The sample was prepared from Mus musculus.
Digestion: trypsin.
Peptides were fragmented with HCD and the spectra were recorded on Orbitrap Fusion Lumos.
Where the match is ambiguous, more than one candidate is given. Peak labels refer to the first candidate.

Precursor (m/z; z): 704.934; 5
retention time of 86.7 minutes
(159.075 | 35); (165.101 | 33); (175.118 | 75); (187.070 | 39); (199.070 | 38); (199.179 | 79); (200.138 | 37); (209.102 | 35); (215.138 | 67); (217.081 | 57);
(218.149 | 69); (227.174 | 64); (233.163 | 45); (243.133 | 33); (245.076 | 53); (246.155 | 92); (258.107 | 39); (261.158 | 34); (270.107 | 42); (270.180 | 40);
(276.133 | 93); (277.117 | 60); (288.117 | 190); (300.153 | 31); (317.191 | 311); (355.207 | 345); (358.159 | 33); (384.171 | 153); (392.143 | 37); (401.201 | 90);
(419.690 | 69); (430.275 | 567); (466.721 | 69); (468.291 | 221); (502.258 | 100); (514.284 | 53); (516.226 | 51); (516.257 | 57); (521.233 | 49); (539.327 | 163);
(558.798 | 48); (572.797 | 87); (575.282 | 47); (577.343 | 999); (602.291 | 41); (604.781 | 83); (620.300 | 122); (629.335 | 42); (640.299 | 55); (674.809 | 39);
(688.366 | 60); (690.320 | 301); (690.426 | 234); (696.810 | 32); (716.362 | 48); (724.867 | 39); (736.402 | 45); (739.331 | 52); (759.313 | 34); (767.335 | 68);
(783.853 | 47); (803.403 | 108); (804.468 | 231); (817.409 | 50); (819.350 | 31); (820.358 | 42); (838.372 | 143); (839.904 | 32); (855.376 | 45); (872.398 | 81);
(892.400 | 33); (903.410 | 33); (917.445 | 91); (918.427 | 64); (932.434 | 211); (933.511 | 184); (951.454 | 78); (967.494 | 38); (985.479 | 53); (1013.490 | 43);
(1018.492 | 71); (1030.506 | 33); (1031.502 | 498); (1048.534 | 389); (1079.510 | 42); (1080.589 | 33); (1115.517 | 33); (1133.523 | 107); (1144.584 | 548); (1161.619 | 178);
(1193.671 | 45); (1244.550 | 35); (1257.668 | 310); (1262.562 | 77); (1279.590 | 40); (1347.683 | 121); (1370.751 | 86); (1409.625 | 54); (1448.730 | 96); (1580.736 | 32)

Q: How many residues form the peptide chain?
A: 32 residues long.

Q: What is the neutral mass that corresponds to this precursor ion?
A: 3519.634 Da [(m/z − 1.00728) × 5].

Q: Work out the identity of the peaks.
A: y(2) +AK (218.149) | y(3) +H (355.207) | y(4) +I (468.291) | y(5) +A (539.327) | y(6) +C(triox) (690.320) | y(7) +L (803.403) | y(8) +N (917.445) | y(9) +T (1018.492) | y(10) +D (1133.523) | y(11) +E (1262.562) | y(12) +F (1409.625) | y(15)^2+ +VGL (839.904) | y(18)^2+ +AYL (1013.490) | b(2) +FQ (276.133) | b(5) +SSA (521.233) | b(6) +V (620.300) | b(7) +M(ox) (767.335) | b(8) +A (838.372) | b(9) +L (951.454) | b(10) +Q (1079.510) | b(12) +EA (1279.590) | y(2)-H2O (200.138) | y(10)-H2O (1115.517) | y(11)-H2O (1244.550) | y(12)-NH3^2+ (696.810) | b(6)-H2O (602.291) | b(8)-H2O (820.358) | int EAS-H2O (270.107) | int LVG (270.180) | int EAS (288.117) | int FED (392.143)

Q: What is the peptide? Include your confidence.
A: FQSSAVM(ox)ALQEASEAYLVGLFEDTNLC(triox)AIHAK
Match probability: 0.90

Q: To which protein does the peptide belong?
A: Histone H3.2 (H3c2, P84228), residues 85 to 116 (other genes whose proteins hold it: 2).